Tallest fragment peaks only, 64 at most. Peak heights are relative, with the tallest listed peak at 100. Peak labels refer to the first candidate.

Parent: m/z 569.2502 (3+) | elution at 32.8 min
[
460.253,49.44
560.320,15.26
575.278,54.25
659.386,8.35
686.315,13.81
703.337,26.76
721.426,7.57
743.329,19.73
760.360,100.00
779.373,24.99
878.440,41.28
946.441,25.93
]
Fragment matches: 460.25: y4, 575.28: y5 +D, 703.34: y6 +Q, 760.36: y7 +G, 946.44: y8 +W, 686.32: y6-NH3, 743.33: y7-NH3
Peptide: ATDIDDEWGQDGVER 90%
PTMs: none
Chemical formula: C70H104N20O30
Calculated monoisotopic mass: 1704.7227 Da
Mass error: +3.5 ppm
Explained intensity: 75%
Bonds covered: 5 of 14
Order not shown by the fragments: A1-E7, G12-R15

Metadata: The biological source of the sample is Arabidopsis thaliana. Sample details: strain: Col-0; time: 2.5 weeks growth; medium: soil, 16 hour photoperiod. Digested with trypsin. Run on Q Exactive.